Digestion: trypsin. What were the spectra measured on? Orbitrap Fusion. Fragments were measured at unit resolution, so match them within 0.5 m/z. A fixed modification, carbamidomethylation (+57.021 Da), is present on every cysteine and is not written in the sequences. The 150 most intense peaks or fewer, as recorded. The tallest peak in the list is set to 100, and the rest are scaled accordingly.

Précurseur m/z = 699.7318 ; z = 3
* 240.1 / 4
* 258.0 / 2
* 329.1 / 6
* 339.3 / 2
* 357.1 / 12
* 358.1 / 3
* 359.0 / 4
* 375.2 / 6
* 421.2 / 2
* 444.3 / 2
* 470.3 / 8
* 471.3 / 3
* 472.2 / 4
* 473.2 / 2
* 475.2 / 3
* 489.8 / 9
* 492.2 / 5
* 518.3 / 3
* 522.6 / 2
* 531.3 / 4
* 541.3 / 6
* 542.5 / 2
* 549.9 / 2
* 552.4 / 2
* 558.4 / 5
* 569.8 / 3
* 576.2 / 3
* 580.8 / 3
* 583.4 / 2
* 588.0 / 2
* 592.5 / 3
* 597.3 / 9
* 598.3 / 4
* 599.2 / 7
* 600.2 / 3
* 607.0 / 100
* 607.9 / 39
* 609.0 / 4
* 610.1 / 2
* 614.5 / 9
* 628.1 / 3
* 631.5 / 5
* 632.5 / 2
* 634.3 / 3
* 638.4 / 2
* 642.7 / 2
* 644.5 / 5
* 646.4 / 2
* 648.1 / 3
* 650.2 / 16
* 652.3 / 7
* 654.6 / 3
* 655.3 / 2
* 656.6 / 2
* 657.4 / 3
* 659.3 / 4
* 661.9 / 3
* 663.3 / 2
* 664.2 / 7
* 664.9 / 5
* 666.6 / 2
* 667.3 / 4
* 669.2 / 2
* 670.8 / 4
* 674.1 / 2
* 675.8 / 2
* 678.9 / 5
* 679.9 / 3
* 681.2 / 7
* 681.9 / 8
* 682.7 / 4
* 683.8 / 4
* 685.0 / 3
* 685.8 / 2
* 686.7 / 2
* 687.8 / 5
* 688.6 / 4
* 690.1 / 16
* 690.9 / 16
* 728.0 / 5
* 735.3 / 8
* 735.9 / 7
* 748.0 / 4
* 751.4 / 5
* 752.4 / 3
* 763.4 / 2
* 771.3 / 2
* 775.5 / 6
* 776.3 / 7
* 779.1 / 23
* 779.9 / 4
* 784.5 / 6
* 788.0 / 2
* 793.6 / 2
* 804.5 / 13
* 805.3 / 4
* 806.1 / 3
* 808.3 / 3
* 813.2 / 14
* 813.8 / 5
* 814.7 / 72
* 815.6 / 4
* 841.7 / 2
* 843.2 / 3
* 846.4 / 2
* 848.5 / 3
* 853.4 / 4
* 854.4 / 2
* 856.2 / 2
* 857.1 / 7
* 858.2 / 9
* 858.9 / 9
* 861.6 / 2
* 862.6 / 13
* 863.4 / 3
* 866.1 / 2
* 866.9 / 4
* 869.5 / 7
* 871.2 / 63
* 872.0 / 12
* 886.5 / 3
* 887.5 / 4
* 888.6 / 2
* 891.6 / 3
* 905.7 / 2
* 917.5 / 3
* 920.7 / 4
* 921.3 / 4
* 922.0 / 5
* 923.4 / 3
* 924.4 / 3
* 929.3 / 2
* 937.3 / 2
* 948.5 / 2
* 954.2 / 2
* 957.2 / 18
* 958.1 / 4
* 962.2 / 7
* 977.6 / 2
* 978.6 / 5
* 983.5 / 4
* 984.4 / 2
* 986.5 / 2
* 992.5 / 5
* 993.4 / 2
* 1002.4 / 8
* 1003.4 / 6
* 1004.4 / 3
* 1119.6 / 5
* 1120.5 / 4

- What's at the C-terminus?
  Arginine (R)

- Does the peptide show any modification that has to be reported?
  Yes. Mods: acetylation on the N-terminus.

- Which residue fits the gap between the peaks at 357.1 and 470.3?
  The gap amounts to 113.2; the matching residue is leucine or isoleucine (L/I) at residue mass 113.1.

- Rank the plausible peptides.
  [+42.0106]-TNVLASAAVLHPPGKPLVDR (confident)

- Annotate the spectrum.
  784.5 y7
978.6 y9
489.8 y9 2+
779.1 y15 2+
814.7 y16 2+
871.2 y17 2+
357.1 b3
470.3 b4
541.3 b5
869.5 b9
1119.6 b11
614.5 y18 3+ or y11 2+
358.1 b3 iso1
471.3 b4 iso1

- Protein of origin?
  FAD-binding domain-containing protein (KP509_31G037200, A0A8T2QXV4), residues 2 to 21.

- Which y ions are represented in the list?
  y7, y9, y15, y16 and y17.

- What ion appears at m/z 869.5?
  What appears at m/z 869.5 is b9, namely the first 9 residues (TNVLASAAV), charge 1+.